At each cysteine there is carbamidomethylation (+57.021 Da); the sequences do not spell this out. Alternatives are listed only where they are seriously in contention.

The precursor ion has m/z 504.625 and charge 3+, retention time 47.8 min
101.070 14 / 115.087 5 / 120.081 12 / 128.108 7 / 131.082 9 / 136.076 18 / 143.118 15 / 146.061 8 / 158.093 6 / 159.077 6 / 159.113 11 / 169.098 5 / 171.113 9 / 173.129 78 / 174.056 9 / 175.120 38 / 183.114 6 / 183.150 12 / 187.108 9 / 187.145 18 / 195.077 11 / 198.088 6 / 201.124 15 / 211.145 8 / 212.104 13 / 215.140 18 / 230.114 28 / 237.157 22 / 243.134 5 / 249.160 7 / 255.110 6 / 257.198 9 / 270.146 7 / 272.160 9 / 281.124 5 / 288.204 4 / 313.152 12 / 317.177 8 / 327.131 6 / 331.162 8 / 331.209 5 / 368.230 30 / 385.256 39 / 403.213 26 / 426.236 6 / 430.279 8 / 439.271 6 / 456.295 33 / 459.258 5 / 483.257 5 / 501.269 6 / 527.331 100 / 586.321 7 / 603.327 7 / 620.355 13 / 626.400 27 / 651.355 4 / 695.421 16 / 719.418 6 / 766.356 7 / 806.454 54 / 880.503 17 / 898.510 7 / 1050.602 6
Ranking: {"TQTIGIGGGTVAAPLR": 0.99}
Modifications: none
Calculated monoisotopic mass: 1510.8467 Da
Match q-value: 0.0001
Source protein: ArgE/DapE family peptidase (HMPREF9195_02074, A0AA87TE75)
Position in protein: 351-366
Ions assigned: 101.070 immonium Q, 131.082 int GT-CO, 143.118 int IG-CO, 158.093 y1-NH3, 159.077 int GT, 169.098 int AP, 171.113 int IG, 173.129 int TV-CO, 175.120 y1, 183.114 int TV-H2O, 183.150 int PL-CO, 187.145 int TI-CO, 201.124 int TV, 211.145 int PL, 212.104 b2-H2O, 215.140 int TI, 230.114 b2, 272.160 int TIG, 288.204 y2, 313.152 b3-H2O, 331.162 b3, 368.230 y3-NH3, 385.256 y3, 426.236 b4-H2O, 439.271 y4-NH3, 456.295 y4, 483.257 b5-H2O, 501.269 b5, 527.331 y5, 626.400 y6, 880.503 y10-H2O, 898.510 y10, 1050.602 y12-H2O

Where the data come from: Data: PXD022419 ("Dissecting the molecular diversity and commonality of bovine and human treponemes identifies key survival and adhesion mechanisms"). Comparative genomics of bovine digital dermatitis treponemes, human treponemes and a bovine gastrointestinal treponeme, supported by shotgun proteomics of the sequenced strains grown in routine culture. Proteomes were used to confirm expression of genes unique to bovine strains, such as the phosphate utilisation cluster and the mannuronic acid sugar pathway. The sample: organism: Treponema sp. T19; material: cell pellet. Enzyme used for proteolysis: trypsin. Recorded on Q Exactive.